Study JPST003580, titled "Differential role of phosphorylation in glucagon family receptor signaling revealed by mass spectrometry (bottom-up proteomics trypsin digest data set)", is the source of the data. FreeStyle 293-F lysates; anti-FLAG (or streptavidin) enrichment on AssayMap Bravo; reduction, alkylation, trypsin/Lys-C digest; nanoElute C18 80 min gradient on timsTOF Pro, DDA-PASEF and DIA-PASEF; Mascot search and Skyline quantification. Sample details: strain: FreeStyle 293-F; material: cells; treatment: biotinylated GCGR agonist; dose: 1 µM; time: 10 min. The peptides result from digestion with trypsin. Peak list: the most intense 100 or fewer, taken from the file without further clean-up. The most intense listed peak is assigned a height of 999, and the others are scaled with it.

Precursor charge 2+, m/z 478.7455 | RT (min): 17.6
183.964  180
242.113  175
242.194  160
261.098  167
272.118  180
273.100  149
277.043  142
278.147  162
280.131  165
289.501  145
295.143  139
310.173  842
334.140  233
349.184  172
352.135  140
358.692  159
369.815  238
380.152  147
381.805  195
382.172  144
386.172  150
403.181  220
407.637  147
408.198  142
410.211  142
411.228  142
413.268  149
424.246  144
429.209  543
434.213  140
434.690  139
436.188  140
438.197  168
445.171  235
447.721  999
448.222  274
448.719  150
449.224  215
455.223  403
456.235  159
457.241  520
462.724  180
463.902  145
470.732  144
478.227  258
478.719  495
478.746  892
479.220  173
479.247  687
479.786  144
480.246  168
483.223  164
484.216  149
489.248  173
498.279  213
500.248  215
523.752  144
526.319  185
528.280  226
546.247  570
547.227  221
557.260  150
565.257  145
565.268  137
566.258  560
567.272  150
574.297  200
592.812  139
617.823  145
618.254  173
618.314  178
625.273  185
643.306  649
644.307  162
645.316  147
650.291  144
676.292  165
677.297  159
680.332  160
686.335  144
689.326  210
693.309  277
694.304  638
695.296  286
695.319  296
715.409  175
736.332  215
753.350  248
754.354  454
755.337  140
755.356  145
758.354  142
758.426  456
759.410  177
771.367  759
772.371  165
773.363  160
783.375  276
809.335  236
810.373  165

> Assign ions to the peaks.
  310.173 y2 +YK
  457.241 y3 +F
  528.280 y4 +A
  643.306 y5 +D
  771.367 y6 +Q
  429.209 b3 +[Carbamidomethyl]-KQD
  500.248 b4 +A
  810.373 b6 +FY
  753.350 y6-H2O
  754.354 y6-NH3
  483.223 b4-NH3
  242.113 b4-NH3 2+
  478.746 parent 2+
  334.140 internal DAF
  382.172 internal AFY
  479.247 parent 2+ isotope
  644.307 y5 isotope
  755.356 y6-NH3 isotope
  772.371 y6 isotope

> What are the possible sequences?
1) [Carbamidomethyl]-KQDAFYK | 85%
2) anything else | 15%

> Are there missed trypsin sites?
1 skipped, after K1.

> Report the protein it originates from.
MICOS complex subunit MIC19 (CHCHD3, Q9NX63), residues 136 to 142.

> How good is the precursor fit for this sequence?
Calculation gives m/z 478.7454, hence an error of +0.1 ppm.

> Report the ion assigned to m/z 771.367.
At m/z 771.367 the ion is y6, which denotes the last 6 residues (QDAFYK), charge 1+.